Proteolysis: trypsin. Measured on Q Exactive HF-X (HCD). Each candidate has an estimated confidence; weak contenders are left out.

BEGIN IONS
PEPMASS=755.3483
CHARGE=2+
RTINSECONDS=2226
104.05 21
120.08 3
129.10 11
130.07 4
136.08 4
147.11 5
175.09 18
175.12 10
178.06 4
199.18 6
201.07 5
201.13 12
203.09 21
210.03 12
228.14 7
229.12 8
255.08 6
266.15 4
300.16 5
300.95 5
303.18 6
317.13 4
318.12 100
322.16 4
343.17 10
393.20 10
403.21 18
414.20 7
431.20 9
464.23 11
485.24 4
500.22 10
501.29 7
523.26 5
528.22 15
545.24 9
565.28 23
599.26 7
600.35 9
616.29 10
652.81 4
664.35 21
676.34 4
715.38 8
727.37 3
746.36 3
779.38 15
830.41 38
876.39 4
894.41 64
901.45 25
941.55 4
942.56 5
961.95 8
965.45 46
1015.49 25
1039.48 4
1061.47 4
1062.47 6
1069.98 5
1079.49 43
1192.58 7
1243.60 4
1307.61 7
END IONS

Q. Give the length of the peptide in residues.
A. 14 residues long.

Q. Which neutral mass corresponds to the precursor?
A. 1508.682 Da, the result of (m/z minus 1.00728) times 2.

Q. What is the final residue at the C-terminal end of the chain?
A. R, that is, arginine.

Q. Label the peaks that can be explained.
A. y1 +R = 175.12; y2 +M[+15.9949] = 322.16; y3 +A = 393.20; y4 +A = 464.23; y5 +T = 565.28; y6 +V = 664.35; y7 +D = 779.38; y8 +N[+0.9840] = 894.41; y9 +A = 965.45; y10 +N = 1079.49; y11 +L = 1192.58; y12 +D = 1307.61; b2 +MA = 203.09; b3 +D = 318.12; b4 +L = 431.20; b5 +N = 545.24; b6 +A = 616.29; y5-64 = 501.29; y6-64 = 600.35; y7-64 = 715.38; y8-64 = 830.41; y8-18 = 876.39; y9-64 = 901.45; y10-64 = 1015.49; y10-18 = 1061.47; y10-17 = 1062.47; y12-64 = 1243.60; b5-17 = 528.22; b6-17 = 599.26; a2 = 175.09; a4 = 403.21; internal VT = 201.13; internal LN = 228.14; internal DL = 229.12; internal ADL = 300.16; internal DLN = 343.17; internal ADLN = 414.20; Imm-M = 104.05

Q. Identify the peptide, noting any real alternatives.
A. {"MADLNAN[+0.9840]DVTAAM[+15.9949]R": 0.99}

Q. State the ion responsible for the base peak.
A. The ion b3 accounts for m/z 318.12: the first 3 residues (MAD), charge 1+.